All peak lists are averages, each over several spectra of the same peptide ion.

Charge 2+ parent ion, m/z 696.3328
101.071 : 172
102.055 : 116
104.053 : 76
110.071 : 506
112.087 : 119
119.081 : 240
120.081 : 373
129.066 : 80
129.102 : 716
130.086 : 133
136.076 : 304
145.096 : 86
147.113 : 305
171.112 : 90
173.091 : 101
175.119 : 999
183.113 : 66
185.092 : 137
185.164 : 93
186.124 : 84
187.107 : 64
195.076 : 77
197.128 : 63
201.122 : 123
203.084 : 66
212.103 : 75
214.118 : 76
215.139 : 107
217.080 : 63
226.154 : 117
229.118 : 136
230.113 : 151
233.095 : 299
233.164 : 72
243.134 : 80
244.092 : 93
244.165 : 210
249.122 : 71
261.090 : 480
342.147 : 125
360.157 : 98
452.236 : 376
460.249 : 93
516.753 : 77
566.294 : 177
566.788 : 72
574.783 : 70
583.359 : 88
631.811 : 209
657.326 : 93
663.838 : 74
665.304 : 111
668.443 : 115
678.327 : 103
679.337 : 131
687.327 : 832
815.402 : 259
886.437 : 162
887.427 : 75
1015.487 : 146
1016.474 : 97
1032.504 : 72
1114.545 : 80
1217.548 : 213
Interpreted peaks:
y1+ +R: 175.119
y8++: 452.236
y9+ +E: 1032.504
y9++: 516.753
y10++ +V: 566.294
y11++ +M: 631.811
b2+ +EM: 261.090
b3+ +V: 360.157
b11+: 1217.548
y7-NH3+: 815.402
y8-NH3+: 886.437
y9-NH3+: 1015.487
y10-NH3+: 1114.545
b3-H2O+: 342.147
a1+: 102.055
a2+: 233.095
p-H2O++: 687.327
internal AG-CO: 101.071
internal AG: 129.066
internal VE-CO: 201.122
internal EL-CO: 215.139
internal SE: 217.080
internal VE: 229.118
internal EL: 243.134
M immonium: 104.053
R-NH3 immonium: 112.087
y10++ M+1: 566.788
y8-NH3+ M+1: 887.427
y9-NH3+ M+1: 1016.474
Suggested sequence: EMVEAGSELRDR
Estimated confidence: probable
Close rivals: n/a
Explained intensity: 53%
Bond coverage: 5 of 11
Protein match: 2-amino-3-ketobutyrate coenzyme A ligase (kbl, P0AB77)
Stretches of unproven order: A5-D11

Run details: Biological source: Escherichia coli. Note that fragmentation was by HCD.